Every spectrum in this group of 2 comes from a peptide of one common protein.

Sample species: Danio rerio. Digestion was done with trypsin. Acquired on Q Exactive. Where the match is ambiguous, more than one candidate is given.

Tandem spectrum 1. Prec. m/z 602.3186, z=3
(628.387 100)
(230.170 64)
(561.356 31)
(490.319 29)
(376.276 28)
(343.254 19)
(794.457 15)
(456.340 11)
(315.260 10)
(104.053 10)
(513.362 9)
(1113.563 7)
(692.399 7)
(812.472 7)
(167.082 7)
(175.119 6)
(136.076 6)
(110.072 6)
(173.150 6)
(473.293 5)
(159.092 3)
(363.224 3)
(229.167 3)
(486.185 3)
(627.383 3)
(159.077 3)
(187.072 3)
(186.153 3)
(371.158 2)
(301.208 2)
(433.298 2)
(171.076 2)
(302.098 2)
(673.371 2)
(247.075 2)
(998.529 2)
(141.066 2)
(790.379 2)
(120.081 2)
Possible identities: {"(tmt)-ILGDPSADDMANK(tmt)": "99%"}
Peak labels:
628.387	b_4
230.170	cleaved tag
561.356	y_3
490.319	y_2
376.276	y_1
343.254	b_1
794.457	b_6-H2O
456.340	b_2
315.260	a_1
104.053	imm(M)
513.362	b_3
1113.563	b_9
692.399	y_4
812.472	b_6
473.293	y_2-NH3
486.185	internal PSADD
159.077	internal SA
187.072	internal AD
371.158	internal DPSA
302.098	internal ADD
247.075	internal DM
998.529	b_8
141.066	internal SA-H2O

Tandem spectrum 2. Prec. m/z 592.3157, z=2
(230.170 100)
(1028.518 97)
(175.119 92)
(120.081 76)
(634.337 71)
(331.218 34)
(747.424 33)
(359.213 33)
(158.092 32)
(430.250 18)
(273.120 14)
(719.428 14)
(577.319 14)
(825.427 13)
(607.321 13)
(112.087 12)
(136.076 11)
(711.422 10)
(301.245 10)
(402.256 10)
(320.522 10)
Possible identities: {"(tmt)-EAFGLFDR": "99%"}
Peak labels:
230.170	cleaved tag
175.119	y_1
120.081	imm(F)
634.337	b_4
331.218	a_1
747.424	b_5
359.213	b_1
158.092	y_1-NH3
430.250	b_2
273.120	y_2-NH3
719.428	a_5
577.319	b_3
825.427	y_7
607.321	y_5
112.087	imm(R-NH3)
402.256	a_2

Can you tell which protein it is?
Fast skeletal muscle myosin light polypeptide 3 (mylz3, Q9I8U7).

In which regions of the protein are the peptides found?
EAFGLFDR (15-22), ILGDPSADDMANK (52-64).

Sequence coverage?
They cover 14% of the protein, 21 of its 151 residues.